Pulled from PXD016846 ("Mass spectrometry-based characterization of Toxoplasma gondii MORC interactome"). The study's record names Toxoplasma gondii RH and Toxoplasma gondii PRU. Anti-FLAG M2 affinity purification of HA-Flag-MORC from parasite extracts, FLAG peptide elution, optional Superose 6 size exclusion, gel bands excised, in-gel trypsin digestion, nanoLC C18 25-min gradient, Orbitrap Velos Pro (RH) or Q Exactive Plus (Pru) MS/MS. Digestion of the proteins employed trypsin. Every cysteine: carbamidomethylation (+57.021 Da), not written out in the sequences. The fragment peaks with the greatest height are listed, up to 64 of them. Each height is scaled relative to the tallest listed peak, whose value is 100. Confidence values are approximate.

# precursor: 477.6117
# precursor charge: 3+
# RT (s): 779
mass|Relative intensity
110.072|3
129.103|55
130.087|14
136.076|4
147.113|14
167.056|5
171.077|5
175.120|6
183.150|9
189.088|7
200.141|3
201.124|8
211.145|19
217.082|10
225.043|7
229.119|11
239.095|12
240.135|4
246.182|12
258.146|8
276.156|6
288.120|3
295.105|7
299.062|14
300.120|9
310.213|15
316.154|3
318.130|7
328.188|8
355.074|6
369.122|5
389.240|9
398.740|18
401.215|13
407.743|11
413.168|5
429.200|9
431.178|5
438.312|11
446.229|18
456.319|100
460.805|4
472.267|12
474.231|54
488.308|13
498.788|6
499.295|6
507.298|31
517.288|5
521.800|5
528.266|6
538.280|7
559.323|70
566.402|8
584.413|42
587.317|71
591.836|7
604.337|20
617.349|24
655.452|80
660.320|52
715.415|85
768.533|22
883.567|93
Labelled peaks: 147.113 [y1 +K]; 276.156 [y2 +E]; 389.240 [y3 +L]; 488.308 [y4 +V]; 617.349 [y5 +E]; 474.231 [b4]; 587.317 [b5 +I]; 715.415 [b6 +K]; 407.743 [b7 2+ +V]; 472.267 [b8 2+ +E]; 521.800 [b9 2+ +V]; 129.103 [y1-H2O]; 130.087 [y1-NH3]; 258.146 [y2-H2O]; 398.740 [b7-H2O 2+]; 559.323 [a5]; 300.120 [internal EST-H2O]; 318.130 [internal EST]; 328.188 [internal VEV]
First choice: RESTIKVEVLEK
Probability: 99%
Modified residues: none | Matched intensity: 40% | Backbone bonds with an ion: 8 of 11 | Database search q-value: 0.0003 | Protein's organism: Toxoplasma gondii | Measured neutral mass: 1429.813 Da | Residues whose order the peaks leave open: R1-T4
Apparently also in the isolation window: KTSEVDLAKPLVK (3+, m/z 476.62): 246.182 [y2]; 456.319 [y4]; 584.413 [y5]; 655.452 [y6]; 660.320 [b6]; 768.533 [y7]; 883.567 [y8]